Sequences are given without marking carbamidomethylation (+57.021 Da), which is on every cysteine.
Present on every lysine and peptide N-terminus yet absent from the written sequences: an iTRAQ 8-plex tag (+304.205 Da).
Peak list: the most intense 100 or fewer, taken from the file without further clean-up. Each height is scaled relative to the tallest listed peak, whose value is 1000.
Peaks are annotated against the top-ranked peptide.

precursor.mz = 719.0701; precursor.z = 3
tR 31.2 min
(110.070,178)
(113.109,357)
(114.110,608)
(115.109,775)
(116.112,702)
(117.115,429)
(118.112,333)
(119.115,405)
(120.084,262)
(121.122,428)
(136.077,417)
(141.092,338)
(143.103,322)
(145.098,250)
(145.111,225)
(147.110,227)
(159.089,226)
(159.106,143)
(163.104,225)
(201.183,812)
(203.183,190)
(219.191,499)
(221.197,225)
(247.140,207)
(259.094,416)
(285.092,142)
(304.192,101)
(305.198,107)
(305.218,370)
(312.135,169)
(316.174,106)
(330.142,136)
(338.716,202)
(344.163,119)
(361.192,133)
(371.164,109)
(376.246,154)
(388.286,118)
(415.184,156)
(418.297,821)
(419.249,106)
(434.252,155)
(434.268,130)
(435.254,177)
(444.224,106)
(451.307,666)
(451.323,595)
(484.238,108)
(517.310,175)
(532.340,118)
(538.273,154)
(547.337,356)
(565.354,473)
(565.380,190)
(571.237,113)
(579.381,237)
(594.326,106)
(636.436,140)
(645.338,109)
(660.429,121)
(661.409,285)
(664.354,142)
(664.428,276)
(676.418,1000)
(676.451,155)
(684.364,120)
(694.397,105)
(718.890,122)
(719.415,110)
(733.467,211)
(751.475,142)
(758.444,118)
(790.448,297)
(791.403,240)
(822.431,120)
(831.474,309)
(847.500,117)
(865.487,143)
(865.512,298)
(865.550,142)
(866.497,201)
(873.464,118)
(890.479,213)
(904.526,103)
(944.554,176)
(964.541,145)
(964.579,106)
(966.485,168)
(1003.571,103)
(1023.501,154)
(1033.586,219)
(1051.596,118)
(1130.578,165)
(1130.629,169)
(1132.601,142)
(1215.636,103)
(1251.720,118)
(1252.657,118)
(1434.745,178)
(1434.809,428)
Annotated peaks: 113.109 [tag reporter], 114.110 [tag reporter], 115.109 [tag reporter], 116.112 [tag reporter], 117.115 [tag reporter], 118.112 [tag reporter], 119.115 [tag reporter], 121.122 [tag reporter], 338.716 [y3++], 418.297 [b1], 451.323 [y1], 565.354 [b2], 579.381 [y2], 636.436 [a3], 664.428 [b3], 676.418 [y3], 733.467 [b4-H2O], 751.475 [b4], 847.500 [b5-H2O], 865.512 [b5], 904.526 [y5], 964.579 [b6], 1033.586 [y6], 1051.596 [b7]
Putative peptide: IFVSNVSAEIDPQK [near certain]
Monoisotopic mass: 2154.2146 Da
Cleavages seen: 12 of 13
Protein: RRM domain-containing protein (Ahy_A07g031546, A0A445C4D6)
Residues: 277-290
Taxon: Arachis hypogaea
Residues whose order the peaks leave open: I10-D11

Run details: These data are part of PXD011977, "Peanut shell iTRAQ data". The analysed material came from Arachis hypogaea. Sample details: run type: fraction series; material: shell; extract: high-pH reversed-phase peptide fraction; itraq channels: mixed treatment conditions. Protein cleavage by trypsin. The data come from TripleTOF 5600.